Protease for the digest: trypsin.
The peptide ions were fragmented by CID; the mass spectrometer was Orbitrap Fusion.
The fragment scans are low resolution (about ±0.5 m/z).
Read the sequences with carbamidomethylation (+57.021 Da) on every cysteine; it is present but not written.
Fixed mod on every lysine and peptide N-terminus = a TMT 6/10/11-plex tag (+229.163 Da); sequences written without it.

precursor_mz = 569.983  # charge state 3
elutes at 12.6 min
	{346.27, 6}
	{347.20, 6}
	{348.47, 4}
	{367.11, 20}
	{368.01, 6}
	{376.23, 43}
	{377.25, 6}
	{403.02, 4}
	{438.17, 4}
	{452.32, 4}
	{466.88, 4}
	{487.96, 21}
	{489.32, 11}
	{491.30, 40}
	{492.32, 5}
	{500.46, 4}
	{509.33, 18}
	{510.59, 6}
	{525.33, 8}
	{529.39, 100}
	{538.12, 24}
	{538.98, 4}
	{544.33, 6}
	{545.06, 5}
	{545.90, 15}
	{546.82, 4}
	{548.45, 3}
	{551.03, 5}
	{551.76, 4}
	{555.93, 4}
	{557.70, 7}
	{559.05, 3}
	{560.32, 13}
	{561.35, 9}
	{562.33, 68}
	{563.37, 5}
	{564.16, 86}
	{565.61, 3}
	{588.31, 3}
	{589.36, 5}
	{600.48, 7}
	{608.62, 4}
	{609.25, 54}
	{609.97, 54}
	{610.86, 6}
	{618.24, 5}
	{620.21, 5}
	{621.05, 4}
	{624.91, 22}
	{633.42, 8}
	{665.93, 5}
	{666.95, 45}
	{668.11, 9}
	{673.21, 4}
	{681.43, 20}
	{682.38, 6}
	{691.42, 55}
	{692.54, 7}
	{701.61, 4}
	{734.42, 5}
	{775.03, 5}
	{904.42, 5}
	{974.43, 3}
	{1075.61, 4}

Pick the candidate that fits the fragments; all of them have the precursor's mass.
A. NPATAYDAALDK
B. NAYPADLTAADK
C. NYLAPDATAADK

(C)

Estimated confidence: 0.99
Assignments:
  376.23 y1
  377.25 y1 13C
  487.96 b7++
  489.32 b2-H2O
  491.30 y2
  492.32 y2 13C
  509.33 y8++
  529.39 b8-H2O++
  538.12 b8++
  544.33 y3-H2O
  562.33 y3
  563.37 y3 13C
  564.16 precursor-H2O+++
  609.25 b10++
  633.42 y4
  666.95 b11++
  691.42 b4
  692.54 b4 13C
  734.42 y5
  974.43 b7
  1075.61 b8